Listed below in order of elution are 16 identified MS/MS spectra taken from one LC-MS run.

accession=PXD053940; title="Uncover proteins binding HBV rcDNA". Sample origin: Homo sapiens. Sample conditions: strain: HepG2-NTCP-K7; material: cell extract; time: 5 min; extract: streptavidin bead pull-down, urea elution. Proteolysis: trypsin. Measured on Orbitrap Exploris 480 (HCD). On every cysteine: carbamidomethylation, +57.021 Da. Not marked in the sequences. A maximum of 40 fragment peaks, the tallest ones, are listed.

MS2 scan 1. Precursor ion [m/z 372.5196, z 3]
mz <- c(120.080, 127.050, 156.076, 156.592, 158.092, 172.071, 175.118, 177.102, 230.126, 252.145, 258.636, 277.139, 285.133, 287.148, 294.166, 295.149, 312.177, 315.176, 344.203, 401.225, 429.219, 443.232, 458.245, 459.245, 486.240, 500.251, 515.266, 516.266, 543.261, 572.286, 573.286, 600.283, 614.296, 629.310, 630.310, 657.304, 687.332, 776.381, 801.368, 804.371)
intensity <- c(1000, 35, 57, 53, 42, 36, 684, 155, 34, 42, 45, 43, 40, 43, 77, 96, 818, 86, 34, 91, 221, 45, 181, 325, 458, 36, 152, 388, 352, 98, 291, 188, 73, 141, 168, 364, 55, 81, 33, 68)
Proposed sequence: [Gln->pyro-Glu]-QRTSGSGFHR [highly likely, 85%]
Matched intensity: 50%; From protein: Pre-mRNA-splicing regulator WTAP (WTAP, Q15007); Stretches of unproven order: Q1-S6
Peak labels: 120.08 -> Imm-F, 156.59 -> y2(2+), 158.09 -> y1-NH3, 175.12 -> y1, 230.13 -> y3(2+), 258.64 -> y4(2+), 285.13 -> internal FH, 294.17 -> y2-H2O, 295.15 -> y2-NH3, 312.18 -> y2, 459.25 -> y3, 516.27 -> y4

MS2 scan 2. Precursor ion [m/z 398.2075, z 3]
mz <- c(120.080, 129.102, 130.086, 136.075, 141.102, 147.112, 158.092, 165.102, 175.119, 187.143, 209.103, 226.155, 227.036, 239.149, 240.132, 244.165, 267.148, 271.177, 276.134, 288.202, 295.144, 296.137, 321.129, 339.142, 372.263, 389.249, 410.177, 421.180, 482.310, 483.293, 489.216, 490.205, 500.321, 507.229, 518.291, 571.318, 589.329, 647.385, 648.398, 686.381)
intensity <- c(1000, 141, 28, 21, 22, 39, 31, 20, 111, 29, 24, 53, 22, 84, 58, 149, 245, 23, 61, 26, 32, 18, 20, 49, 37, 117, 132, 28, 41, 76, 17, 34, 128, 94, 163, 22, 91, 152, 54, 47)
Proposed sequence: NSHAPPAETIR [almost certain, 99%]
Matched intensity: 28%; From protein: Leucine zipper protein 1 (LUZP1, Q86V48); Stretches of unproven order: N1-H3
Peak labels: 158.09 -> y1-NH3, 175.12 -> y1, 271.18 -> y2-NH3, 288.20 -> y2, 296.14 -> internal SHA, 321.13 -> b3-H2O, 339.14 -> b3, 389.25 -> y3, 410.18 -> b4, 489.22 -> b5-H2O, 490.21 -> b5-NH3, 507.23 -> b5, 518.29 -> y4, 571.32 -> y5-H2O, 589.33 -> y5, 686.38 -> y6

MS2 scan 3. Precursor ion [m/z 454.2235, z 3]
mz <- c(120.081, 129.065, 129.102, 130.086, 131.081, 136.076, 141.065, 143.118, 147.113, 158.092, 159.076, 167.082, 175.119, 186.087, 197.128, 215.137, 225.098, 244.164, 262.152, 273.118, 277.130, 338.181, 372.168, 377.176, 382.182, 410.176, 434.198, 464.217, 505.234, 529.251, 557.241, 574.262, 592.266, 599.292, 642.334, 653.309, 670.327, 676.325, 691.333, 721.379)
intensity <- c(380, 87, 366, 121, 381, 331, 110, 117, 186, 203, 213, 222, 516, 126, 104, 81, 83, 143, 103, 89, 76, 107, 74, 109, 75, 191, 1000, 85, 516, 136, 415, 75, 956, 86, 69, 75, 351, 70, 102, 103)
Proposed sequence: ANSHFLVSAGSDR [almost certain, 99%]
Matched intensity: 71%; From protein: General transcription factor 3C polypeptide 2 (GTF3C2, Q8WUA4); Stretches of unproven order: A1-N2, S11-D12
Peak labels: 120.08 -> Imm-F, 129.07 -> internal AG, 131.08 -> internal SA-CO, 141.07 -> internal SA-H2O, 158.09 -> a2, 159.08 -> internal SA, 175.12 -> y1, 186.09 -> b2, 225.10 -> internal SH, 273.12 -> b3, 377.18 -> y3, 382.18 -> a4, 410.18 -> b4, 434.20 -> y4, 505.23 -> y5, 529.25 -> a5, 557.24 -> b5, 592.27 -> y6, 642.33 -> a6, 670.33 -> b6, 691.33 -> y7

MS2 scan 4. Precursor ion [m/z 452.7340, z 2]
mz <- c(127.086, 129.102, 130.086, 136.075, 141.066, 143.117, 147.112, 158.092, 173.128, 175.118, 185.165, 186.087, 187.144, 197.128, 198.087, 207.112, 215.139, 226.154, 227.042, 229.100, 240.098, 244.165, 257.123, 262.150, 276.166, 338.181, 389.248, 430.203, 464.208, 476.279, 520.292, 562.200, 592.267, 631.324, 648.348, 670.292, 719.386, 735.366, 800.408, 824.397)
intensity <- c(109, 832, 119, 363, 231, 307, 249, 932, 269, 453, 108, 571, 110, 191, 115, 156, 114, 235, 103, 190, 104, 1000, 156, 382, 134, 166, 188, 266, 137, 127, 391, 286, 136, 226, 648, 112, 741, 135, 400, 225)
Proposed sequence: NAAQMLTR [highly likely, 90%]
Matched intensity: 39%; From protein: Diacylglycerol kinase kappa (DGKK, Q5KSL6); Stretches of unproven order: N1-A2
Peak labels: 158.09 -> a2, 175.12 -> y1, 186.09 -> b2, 240.10 -> b3-NH3, 257.12 -> b3, 276.17 -> y2, 389.25 -> y3, 520.29 -> y4, 631.32 -> y5-NH3, 648.35 -> y5, 719.39 -> y6

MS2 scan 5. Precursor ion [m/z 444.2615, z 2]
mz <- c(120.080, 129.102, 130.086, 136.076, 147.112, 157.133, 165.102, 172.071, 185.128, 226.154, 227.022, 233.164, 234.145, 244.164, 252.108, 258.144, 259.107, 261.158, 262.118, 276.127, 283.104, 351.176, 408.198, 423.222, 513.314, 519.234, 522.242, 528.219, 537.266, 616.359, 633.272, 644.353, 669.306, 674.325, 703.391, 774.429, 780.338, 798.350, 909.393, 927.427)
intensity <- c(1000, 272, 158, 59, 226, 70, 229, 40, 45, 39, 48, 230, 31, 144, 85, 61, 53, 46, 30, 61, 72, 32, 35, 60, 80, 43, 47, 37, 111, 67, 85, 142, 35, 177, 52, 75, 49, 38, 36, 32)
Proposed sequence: LAENLISK [highly likely, 85%]
Matched intensity: 22%; From protein: Diacylglycerol kinase kappa (DGKK, Q5KSL6); Stretches of unproven order: E3-I6
Peak labels: 129.10 -> y1-H2O, 130.09 -> y1-NH3, 147.11 -> y1, 157.13 -> a2, 185.13 -> b2, 234.15 -> y2, 703.39 -> y6, 774.43 -> y7

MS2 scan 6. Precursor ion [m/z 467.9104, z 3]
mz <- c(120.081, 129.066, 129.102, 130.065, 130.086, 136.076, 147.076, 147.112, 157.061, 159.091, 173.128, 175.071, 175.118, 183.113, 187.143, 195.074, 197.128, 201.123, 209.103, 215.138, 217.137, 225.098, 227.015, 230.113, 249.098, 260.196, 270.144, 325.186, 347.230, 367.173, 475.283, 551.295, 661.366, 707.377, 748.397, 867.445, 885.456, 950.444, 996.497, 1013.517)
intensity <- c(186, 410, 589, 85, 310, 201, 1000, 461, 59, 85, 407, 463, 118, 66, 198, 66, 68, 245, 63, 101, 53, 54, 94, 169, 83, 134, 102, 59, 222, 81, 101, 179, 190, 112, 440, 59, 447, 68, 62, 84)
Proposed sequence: SSLTQHSWQSLK [almost certain, 99%]
Matched intensity: 77%; From protein: Telomeric repeat-binding factor 2-interacting protein 1 (TERF2IP, Q9NYB0); Stretches of unproven order: L3-T4
Peak labels: 129.10 -> y1-H2O, 130.09 -> y1-NH3, 147.08 -> a2, 147.11 -> y1, 157.06 -> b2-H2O, 159.09 -> Imm-W, 173.13 -> internal SL-CO, 175.07 -> b2, 183.11 -> internal SL-H2O, 187.14 -> internal LT-CO, 197.13 -> internal LT-H2O, 201.12 -> internal SL, 215.14 -> internal LT, 225.10 -> internal HS, 230.11 -> internal TQ, 260.20 -> y2, 270.14 -> b3-H2O, 347.23 -> y3, 367.17 -> internal TQH, 475.28 -> y4, 661.37 -> y5, 748.40 -> y6, 867.45 -> y7-H2O, 885.46 -> y7, 1013.52 -> y8

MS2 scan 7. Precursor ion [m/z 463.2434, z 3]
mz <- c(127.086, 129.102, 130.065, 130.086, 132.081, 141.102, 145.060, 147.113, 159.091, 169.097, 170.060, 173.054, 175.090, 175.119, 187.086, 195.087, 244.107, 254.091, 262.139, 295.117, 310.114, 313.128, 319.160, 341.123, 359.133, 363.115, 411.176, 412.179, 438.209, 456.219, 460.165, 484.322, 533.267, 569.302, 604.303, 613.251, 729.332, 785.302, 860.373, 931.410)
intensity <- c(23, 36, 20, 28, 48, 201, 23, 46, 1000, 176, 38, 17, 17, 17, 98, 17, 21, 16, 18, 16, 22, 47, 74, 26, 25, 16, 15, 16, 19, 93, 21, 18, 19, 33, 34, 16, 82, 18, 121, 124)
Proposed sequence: LNDSILQATEQR [highly likely, 90%]
Matched intensity: 3%; From protein: Desmoplakin (DSP, P15924); Stretches of unproven order: L1-Q7, T9-Q11
Peak labels: 175.12 -> y1, 412.18 -> b4-H2O, 533.27 -> y4, 604.30 -> y5
Probable second peptide in the scan: DGWPAMCIHGDK (3+, m/z 462.87): 147.11 -> y1, 173.05 -> b2, 262.14 -> y2, 319.16 -> y3, 359.13 -> b3, 456.22 -> y4, 569.30 -> y5, 729.33 -> y6, 860.37 -> y7, 931.41 -> y8

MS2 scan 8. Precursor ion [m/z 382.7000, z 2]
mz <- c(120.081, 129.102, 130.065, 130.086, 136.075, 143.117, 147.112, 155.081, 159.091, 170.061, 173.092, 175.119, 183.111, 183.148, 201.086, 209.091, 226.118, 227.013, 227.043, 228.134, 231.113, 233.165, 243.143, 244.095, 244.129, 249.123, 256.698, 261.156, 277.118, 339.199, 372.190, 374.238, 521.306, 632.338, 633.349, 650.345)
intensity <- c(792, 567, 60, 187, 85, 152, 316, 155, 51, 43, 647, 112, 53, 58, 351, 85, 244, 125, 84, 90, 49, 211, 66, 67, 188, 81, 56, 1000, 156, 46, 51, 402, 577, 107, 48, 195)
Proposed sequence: GDAFLNK [highly likely, 90%]
Matched intensity: 56%; From protein: Phospholipid-transporting ATPase ABCA1 (ABCA1, O95477); Stretches of unproven order: G1-A3
Peak labels: 120.08 -> Imm-F, 129.10 -> y1-H2O, 130.09 -> y1-NH3, 147.11 -> y1, 228.13 -> internal LN, 243.14 -> y2-H2O, 244.10 -> b3, 244.13 -> y2-NH3, 261.16 -> y2, 374.24 -> y3, 521.31 -> y4

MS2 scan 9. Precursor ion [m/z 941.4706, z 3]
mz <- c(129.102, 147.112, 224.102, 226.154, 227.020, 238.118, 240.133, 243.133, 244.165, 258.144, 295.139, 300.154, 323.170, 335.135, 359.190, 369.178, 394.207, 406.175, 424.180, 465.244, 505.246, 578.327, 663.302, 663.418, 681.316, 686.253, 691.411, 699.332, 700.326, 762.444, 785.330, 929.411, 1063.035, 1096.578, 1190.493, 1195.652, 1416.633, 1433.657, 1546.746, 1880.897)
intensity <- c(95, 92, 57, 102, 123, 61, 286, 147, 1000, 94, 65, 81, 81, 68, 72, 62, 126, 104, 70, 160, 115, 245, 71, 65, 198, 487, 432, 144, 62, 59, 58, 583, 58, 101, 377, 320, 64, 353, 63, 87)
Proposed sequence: GSLEGPSAPPQAALLPGNHVPNGCAADPK [highly likely, 90%]
Matched intensity: 59%; From protein: Espin (ESPN, B1AK53); Stretches of unproven order: G1-L3, E4-A8, P9-L14, P16-V20, P21-A26
Peak labels: 129.10 -> y1-H2O, 147.11 -> y1, 226.15 -> y2-H2O, 240.13 -> b3-H2O, 243.13 -> internal LE, 244.17 -> y2, 258.14 -> b3, 300.15 -> internal LEG, 323.17 -> internal PPQ, 359.19 -> y3, 369.18 -> b4-H2O, 394.21 -> internal APPQ, 465.24 -> internal PPQAA, 578.33 -> internal PPQAAL, 681.32 -> b8-H2O, 699.33 -> b8, 929.41 -> y9, 1416.63 -> y14-NH3, 1433.66 -> y14, 1546.75 -> y15

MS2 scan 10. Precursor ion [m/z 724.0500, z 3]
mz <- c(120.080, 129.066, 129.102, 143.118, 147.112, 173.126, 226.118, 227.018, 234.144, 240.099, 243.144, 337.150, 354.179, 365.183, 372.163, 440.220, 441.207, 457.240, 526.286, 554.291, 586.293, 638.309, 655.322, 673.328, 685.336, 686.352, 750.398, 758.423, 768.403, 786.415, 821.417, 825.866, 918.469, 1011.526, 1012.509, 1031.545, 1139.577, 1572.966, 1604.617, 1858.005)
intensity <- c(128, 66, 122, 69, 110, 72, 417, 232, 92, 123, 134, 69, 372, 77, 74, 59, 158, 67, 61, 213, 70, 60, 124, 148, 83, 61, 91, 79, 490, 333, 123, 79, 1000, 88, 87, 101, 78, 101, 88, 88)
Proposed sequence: FSHLTSLPQQLPSQQLMSK [almost certain, 99%]
Matched intensity: 67%; From protein: La-related protein 1 (LARP1, Q6PKG0); Stretches of unproven order: F1-H3, L4-T5, P8-Q9, S13-L16
Peak labels: 120.08 -> Imm-F, 129.10 -> y1-H2O, 147.11 -> y1, 226.12 -> internal PQ, 234.14 -> y2, 365.18 -> y3, 372.16 -> b3, 441.21 -> internal PSQQ, 457.24 -> internal SQQL, 554.29 -> internal PSQQL, 586.29 -> b5, 655.32 -> b6-H2O, 673.33 -> b6, 768.40 -> b7-H2O, 786.42 -> b7, 821.42 -> y7, 918.47 -> y8, 1011.53 -> b9, 1012.51 -> b18(2+), 1031.55 -> y9, 1139.58 -> b10

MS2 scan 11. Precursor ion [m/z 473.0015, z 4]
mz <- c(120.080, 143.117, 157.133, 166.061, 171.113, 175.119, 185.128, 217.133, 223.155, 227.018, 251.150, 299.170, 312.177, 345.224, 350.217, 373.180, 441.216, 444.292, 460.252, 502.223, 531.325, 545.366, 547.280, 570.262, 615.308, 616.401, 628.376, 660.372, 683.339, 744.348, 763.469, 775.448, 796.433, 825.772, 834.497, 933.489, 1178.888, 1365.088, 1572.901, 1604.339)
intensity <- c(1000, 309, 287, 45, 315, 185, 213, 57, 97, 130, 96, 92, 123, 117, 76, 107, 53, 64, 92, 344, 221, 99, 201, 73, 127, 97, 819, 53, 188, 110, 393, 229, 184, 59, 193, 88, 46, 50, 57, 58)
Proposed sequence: TRDELEVIHLIEEHR [almost certain, 99%]
Matched intensity: 27%; From protein: RNA-binding protein RO60 (RO60, P10155); Stretches of unproven order: T1-D3, V7-I8
Peak labels: 175.12 -> y1, 312.18 -> y2, 350.22 -> internal VIH, 373.18 -> b3, 441.22 -> y3, 502.22 -> b4, 547.28 -> b9(2+), 570.26 -> y4, 615.31 -> b5, 660.37 -> b11(2+), 683.34 -> y5, 744.35 -> b6, 796.43 -> y6, 933.49 -> y7

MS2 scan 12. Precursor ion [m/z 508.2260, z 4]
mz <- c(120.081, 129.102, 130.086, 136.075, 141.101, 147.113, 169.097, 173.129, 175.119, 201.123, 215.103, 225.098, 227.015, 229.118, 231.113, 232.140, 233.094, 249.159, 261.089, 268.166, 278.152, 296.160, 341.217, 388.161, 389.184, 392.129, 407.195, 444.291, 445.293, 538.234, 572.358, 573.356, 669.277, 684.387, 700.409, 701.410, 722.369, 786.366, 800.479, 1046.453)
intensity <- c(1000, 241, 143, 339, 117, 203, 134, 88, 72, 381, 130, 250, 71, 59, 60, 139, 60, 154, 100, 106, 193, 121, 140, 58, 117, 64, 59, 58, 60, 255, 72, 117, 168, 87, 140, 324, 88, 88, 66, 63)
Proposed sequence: SHYLMHNYPAFMMEMK [almost certain, 99%]
Matched intensity: 58%; From protein: Retrotransposon-derived protein PEG10 (PEG10, Q86TG7); Stretches of unproven order: S1-H2, L4-Y8, P9-F11
Peak labels: 120.08 -> Imm-F, 129.10 -> y1-H2O, 130.09 -> y1-NH3, 136.08 -> Imm-Y, 141.10 -> internal PA-CO, 147.11 -> y1, 169.10 -> internal PA, 225.10 -> b2, 233.09 -> internal ME-CO, 261.09 -> internal ME, 278.15 -> y2, 388.16 -> b3, 389.18 -> y3-H2O, 392.13 -> internal MME, 407.20 -> y3, 538.23 -> y4, 669.28 -> y5, 1046.45 -> b8

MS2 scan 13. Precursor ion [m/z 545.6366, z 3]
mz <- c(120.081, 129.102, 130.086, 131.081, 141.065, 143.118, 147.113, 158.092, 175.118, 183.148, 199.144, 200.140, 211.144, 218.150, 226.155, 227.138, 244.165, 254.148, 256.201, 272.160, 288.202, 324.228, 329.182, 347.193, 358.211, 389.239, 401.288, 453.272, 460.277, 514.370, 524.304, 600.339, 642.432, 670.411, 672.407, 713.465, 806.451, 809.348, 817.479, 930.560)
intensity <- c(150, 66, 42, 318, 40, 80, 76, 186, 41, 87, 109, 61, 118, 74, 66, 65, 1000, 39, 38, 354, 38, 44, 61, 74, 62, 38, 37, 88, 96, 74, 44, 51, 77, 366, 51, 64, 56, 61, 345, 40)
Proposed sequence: NHQINSDLAQLLLR [highly likely, 90%]
Matched intensity: 12%; From protein: Gamma-tubulin complex component 4 (TUBGCP4, Q9UGJ1); Stretches of unproven order: N1-D7
Peak labels: 158.09 -> y1-NH3, 175.12 -> y1, 288.20 -> y2, 401.29 -> y3, 514.37 -> y4, 642.43 -> y5, 713.47 -> y6, 809.35 -> b7

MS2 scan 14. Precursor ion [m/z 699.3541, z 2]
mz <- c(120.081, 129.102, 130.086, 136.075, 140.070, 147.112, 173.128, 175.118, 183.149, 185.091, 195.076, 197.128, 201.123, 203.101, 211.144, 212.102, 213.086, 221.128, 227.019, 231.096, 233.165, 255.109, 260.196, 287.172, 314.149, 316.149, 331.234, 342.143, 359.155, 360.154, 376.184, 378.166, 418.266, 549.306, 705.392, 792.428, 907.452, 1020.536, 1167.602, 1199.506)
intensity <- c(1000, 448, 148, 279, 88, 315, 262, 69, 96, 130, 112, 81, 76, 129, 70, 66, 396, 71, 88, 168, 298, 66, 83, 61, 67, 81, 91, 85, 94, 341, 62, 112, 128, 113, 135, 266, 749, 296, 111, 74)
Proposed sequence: ETFIDSGVMSAIK [almost certain, 99%]
Matched intensity: 71%; From protein: Protein IWS1 homolog (IWS1, Q96ST2); Stretches of unproven order: E1-T2, G7-V8
Peak labels: 120.08 -> Imm-F, 129.10 -> y1-H2O, 130.09 -> y1-NH3, 147.11 -> y1, 203.10 -> a2, 213.09 -> b2-H2O, 231.10 -> b2, 260.20 -> y2, 316.15 -> internal IDS, 331.23 -> y3, 359.16 -> internal DSGV, 360.15 -> b3-H2O, 376.18 -> internal FID, 378.17 -> b3, 418.27 -> y4, 549.31 -> y5, 705.39 -> y7, 792.43 -> y8, 907.45 -> y9, 1020.54 -> y10, 1167.60 -> y11

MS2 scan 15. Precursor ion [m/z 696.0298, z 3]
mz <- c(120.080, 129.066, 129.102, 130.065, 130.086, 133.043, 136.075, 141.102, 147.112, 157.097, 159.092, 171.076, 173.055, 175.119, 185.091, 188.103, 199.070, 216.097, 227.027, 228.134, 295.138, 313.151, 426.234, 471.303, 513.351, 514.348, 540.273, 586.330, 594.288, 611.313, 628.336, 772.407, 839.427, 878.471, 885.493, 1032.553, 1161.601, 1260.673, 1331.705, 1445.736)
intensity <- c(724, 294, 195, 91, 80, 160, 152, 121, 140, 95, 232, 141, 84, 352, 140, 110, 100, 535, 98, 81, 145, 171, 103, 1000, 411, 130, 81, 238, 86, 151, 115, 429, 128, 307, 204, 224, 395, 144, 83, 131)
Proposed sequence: TNPSQLNAVEFLWDPAKR [almost certain, 99%]
Matched intensity: 67%; From protein: Upstream-binding protein 1 (UBP1, Q9NZI7); Stretches of unproven order: T1-N2, S4-N7, P15-K17
Peak labels: 120.08 -> Imm-F, 157.10 -> internal PS-CO, 159.09 -> Imm-W, 175.12 -> y1, 185.09 -> internal PS, 188.10 -> a2, 199.07 -> b2-NH3, 216.10 -> b2, 228.13 -> internal LN, 295.14 -> b3-H2O, 313.15 -> b3, 426.23 -> internal PSQL, 471.30 -> y4, 540.27 -> internal PSQLN, 586.33 -> y5, 611.31 -> internal PSQLNA, 772.41 -> y6, 885.49 -> y7, 1032.55 -> y8, 1161.60 -> y9, 1260.67 -> y10, 1331.71 -> y11

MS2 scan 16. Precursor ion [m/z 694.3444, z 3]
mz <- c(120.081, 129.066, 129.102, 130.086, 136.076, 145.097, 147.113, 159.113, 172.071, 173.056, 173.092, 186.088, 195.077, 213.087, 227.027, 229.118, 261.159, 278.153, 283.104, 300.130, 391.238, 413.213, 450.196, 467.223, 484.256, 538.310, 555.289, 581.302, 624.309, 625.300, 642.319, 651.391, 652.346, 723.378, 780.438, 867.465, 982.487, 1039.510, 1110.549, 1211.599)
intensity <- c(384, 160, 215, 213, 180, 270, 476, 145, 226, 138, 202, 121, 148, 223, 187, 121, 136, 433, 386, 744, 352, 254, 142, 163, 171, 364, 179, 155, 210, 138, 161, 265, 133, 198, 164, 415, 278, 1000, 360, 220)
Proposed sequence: NGQLAASVETAGDSELFLMK [almost certain, 99%]
Matched intensity: 87%; From protein: Fascin (FSCN1, Q16658); Stretches of unproven order: N1-G2, V8-E9
Peak labels: 120.08 -> Imm-F, 129.07 -> internal AG, 129.10 -> y1-H2O, 130.09 -> y1-NH3, 145.10 -> internal TA-CO, 147.11 -> y1, 172.07 -> b2, 173.06 -> internal GD, 173.09 -> internal TA, 186.09 -> internal GQ, 229.12 -> internal VE, 261.16 -> internal LF, 278.15 -> y2, 283.10 -> b3-NH3, 300.13 -> b3, 391.24 -> y3, 413.21 -> b4, 467.22 -> b5-NH3, 484.26 -> b5, 538.31 -> y4, 555.29 -> b6, 624.31 -> b7-H2O, 625.30 -> b7-NH3, 642.32 -> b7, 651.39 -> y5, 723.38 -> b8-H2O, 780.44 -> y6, 867.47 -> y7, 982.49 -> y8, 1039.51 -> y9, 1110.55 -> y10, 1211.60 -> y11